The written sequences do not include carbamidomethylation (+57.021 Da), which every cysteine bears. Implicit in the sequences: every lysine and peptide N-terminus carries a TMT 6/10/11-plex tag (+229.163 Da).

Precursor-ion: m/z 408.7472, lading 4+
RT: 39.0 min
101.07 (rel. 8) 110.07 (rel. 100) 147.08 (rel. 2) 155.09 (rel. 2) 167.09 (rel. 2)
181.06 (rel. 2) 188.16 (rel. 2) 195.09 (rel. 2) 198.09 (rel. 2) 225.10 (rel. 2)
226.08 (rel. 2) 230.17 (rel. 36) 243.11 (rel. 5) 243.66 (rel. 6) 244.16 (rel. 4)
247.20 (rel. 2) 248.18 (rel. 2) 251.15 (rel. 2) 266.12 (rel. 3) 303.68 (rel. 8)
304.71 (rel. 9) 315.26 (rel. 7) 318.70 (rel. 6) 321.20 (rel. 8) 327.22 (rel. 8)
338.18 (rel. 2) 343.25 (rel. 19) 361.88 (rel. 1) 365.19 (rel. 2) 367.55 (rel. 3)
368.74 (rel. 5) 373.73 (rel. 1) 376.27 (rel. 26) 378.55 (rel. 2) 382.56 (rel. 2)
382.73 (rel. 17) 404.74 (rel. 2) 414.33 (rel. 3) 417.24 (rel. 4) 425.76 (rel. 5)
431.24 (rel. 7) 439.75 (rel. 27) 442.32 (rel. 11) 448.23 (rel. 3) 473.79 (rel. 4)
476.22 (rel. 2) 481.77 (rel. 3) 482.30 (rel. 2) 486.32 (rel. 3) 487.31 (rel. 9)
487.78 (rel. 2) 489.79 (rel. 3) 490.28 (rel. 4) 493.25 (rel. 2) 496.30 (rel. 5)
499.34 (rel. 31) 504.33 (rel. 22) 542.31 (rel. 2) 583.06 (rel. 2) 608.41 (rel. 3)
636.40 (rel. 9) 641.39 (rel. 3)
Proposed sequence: LVGHQNLHQK (very high)
Mods: only the fixed ones
Calculated monoisotopic mass: 1630.9673 Da
Mass error: -4.7 ppm
Intensity explained: 81%
Species: Mus musculus
Order not fixed by the main ion series: none
Ion assignments:
  101.07 imm Q
  110.07 imm H
  167.09 int GH-CO
  195.09 int GH
  230.17 whole tag
  243.11 int QN
  244.16 y2-NH3(2+)
  251.15 int LH
  266.12 int HQ
  315.26 a1
  318.70 b4(2+)
  321.20 y3(2+)
  343.25 b1
  365.19 int NLH
  373.73 b5-H2O(2+)
  376.27 y1
  378.55 y7(3+)
  382.73 b5(2+)
  414.33 a2
  431.24 b6-NH3(2+)
  439.75 b6(2+)
  442.32 b2
  486.32 y2-H2O
  487.31 y2-NH3
  487.78 b7-NH3(2+)
  490.28 y6-NH3(2+)
  493.25 int HQNL
  496.30 b7(2+)
  499.34 b3
  504.33 y2
  608.41 a4
  636.40 b4
  641.39 y3

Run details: The sample was taken from Mus musculus. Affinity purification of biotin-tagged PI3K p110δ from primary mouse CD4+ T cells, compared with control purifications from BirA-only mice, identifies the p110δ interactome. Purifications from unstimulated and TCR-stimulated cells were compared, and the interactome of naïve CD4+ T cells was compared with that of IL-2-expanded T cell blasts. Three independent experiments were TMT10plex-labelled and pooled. Streptavidin pull-down of p110δ-AviTag or control from lysates; in-gel trypsin digestion; TMT10plex labelling; high-pH reversed-phase fractionation; nLC-MS/MS on Q Exactive Plus with HCD. Experimental condition: material: CD4+ T cell blasts; extract: streptavidin affinity purification; mixed: p110δ-AviTag vs control pull-down, unstimulated vs TCR-stimulated. For digestion, trypsin was used. Acquired on Q Exactive Plus with HCD.